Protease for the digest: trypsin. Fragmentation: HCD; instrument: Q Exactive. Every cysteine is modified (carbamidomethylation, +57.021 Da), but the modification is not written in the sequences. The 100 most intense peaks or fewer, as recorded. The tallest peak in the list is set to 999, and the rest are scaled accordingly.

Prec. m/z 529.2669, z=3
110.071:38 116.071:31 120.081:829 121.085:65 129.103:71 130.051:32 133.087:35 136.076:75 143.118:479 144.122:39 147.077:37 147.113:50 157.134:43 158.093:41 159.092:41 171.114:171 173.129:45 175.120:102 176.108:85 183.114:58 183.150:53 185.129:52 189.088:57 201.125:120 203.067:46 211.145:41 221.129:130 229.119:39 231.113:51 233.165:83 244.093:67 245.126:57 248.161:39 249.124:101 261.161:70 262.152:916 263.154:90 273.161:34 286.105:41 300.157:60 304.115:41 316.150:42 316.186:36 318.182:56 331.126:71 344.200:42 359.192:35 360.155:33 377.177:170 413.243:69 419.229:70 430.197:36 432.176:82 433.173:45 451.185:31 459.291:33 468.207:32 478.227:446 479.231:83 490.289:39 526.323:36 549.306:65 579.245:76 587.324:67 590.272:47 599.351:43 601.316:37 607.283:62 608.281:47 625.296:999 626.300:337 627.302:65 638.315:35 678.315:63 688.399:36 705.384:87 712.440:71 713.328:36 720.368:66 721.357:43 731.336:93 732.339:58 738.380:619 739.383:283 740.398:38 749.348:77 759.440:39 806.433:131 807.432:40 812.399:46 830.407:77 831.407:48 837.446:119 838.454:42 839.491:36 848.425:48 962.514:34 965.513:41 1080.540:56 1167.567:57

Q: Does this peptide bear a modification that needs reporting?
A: No, none to report.

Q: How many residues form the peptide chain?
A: It contains 14 residues.

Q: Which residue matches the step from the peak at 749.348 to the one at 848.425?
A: That is a gap of 99.077, so it matches valine (V) (residue mass 99.068).

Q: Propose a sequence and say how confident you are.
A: GLFTSDQVLFTDSR, 99%

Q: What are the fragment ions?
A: 120.081 -> imm. F, 121.085 -> imm. F iso1, 143.118 -> a2, 144.122 -> a2 iso1, 158.093 -> y1-NH3, 171.114 -> b2, 175.120 -> y1, 189.088 -> TS internal, 203.067 -> SD internal, 221.129 -> FT-CO internal, 231.113 -> FT-H2O internal, 233.165 -> LF-CO internal, 244.093 -> DQ internal, 245.126 -> y2-NH3, 249.124 -> FT internal, 261.161 -> LF internal, 262.152 -> y2, 263.154 -> y2 iso1, 286.105 -> TSD-H2O internal, 304.115 -> TSD internal, 318.182 -> b3, 331.126 -> SDQ internal, 360.155 -> y3-NH3, 377.177 -> y3, 419.229 -> b4, 430.197 -> SDQV internal, 432.176 -> TSDQ internal, 451.185 -> FTSD internal, 478.227 -> y4, 479.231 -> y4 iso1, 607.283 -> y5-H2O, 608.281 -> y5-H2O iso1, 625.296 -> y5, 626.300 -> y5 iso1, 627.302 -> y5 iso2, 720.368 -> y6-H2O, 721.357 -> y6-NH3, 731.336 -> b7-H2O, 732.339 -> b7-H2O iso1, 738.380 -> y6, 739.383 -> y6 iso1, 749.348 -> b7, 830.407 -> b8-H2O, 831.407 -> b8-H2O iso1, 837.446 -> y7, 838.454 -> y7 iso1, 848.425 -> b8, 965.513 -> y8, 1080.540 -> y9, 1167.567 -> y10
Looks chimeric with: IALDLPGVTSQLETK, charge 3, m/z 528.97; its peaks: 147.113 -> y1, 185.129 -> b2, 248.161 -> y2, 413.243 -> b4, 490.289 -> y4, 526.323 -> b5, 705.384 -> y6, 806.433 -> y7, 962.514 -> y9